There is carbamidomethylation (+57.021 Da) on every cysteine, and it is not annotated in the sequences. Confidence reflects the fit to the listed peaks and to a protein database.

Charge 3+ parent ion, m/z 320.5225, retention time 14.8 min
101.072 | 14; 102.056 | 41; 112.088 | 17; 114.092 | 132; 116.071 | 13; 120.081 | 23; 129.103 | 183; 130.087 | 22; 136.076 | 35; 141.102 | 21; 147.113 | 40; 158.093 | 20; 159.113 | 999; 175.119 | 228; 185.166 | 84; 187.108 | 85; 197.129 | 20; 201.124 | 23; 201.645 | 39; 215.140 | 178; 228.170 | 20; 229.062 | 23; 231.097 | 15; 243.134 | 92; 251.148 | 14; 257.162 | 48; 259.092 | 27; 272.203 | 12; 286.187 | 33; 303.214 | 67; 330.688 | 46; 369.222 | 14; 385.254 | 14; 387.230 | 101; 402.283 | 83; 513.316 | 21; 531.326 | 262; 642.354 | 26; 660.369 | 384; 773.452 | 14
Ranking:
  SVIEEVKR, 99%
Modifications: none
Intensity explained: 81%
Precursor neutral mass: 958.546 Da
Fragment assignments:
y1 175.119
y2 303.214
y3 402.283
y3(2+) 201.645
y4 531.326
y5 660.369
y5(2+) 330.688
y6 773.452
y6(2+) 387.230
b2 187.108
y1-17 158.093
y2-17 286.187
y3-17 385.254
y4-18 513.316
y4-18(2+) 257.162
y5-18 642.354
a2 159.113
IE-28 internal 215.140
VK internal 228.170
EE-28 internal 231.097
IE internal 243.134
EE internal 259.092
Imm-E 102.056
Imm-R-17 112.088

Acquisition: Protease: trypsin. Data were collected with HCD fragmentation on Q Exactive HF.